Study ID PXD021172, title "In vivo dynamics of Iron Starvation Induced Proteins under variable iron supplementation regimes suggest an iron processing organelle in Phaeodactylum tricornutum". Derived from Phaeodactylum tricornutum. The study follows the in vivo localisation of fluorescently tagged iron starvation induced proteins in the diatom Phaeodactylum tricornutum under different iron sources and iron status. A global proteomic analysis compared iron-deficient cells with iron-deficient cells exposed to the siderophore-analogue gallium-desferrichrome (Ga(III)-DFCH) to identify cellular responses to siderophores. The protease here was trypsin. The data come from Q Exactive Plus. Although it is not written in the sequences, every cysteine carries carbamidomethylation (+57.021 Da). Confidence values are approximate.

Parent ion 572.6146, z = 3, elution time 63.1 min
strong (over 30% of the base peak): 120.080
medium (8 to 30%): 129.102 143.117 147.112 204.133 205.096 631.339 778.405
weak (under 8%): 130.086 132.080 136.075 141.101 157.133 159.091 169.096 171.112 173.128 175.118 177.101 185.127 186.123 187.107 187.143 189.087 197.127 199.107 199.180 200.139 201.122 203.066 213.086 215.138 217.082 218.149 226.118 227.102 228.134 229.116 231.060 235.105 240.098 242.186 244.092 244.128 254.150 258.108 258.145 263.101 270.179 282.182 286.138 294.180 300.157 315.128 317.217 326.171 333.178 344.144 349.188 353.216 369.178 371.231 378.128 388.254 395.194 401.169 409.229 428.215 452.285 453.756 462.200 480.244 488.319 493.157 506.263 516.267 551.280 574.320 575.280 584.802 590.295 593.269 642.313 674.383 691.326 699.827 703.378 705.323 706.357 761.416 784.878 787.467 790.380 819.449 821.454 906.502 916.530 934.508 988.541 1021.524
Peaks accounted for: imm. F 120.08; y1-H2O 129.10; y1-NH3 130.09; internal GI-CO 143.12; y1 147.11; internal AL-CO 157.13; internal GI 171.11; a2 177.10; internal AL 185.13; y2-H2O 186.12; y2-NH3 187.11; internal ID-CO 201.12; internal DD-CO 203.07; y2 204.13; b2 205.10; internal ID 229.12; internal DD 231.06; internal DF-CO 235.11; internal GEA-H2O 240.10; internal GGE 244.09; internal DK 244.13; internal GEA 258.11; internal DF 263.10; internal GID 286.14; internal GGEA 315.13; y3 317.22; internal IDD 344.14; y4-NH3 371.23; internal DDF 378.13; y4 388.25; y9^2 453.76; internal DDFD 493.16; y6 574.32; y11^2 584.80; y7 631.34; y12^2 642.31; y13^2 699.83; y8 778.41; y15^2 784.88; y9 906.50; y10 1021.52
Top hit: FGIDDFDKFGGEALGK, almost certain, 99%
PTMs: none; Theoretical neutral mass: 1714.8203 Da; Precursor error: +1.0 ppm; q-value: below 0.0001; Taxon: Phaeodactylum tricornutum; Precursor neutral mass: 1714.822 Da; Residues the ladder does not order: G11-E12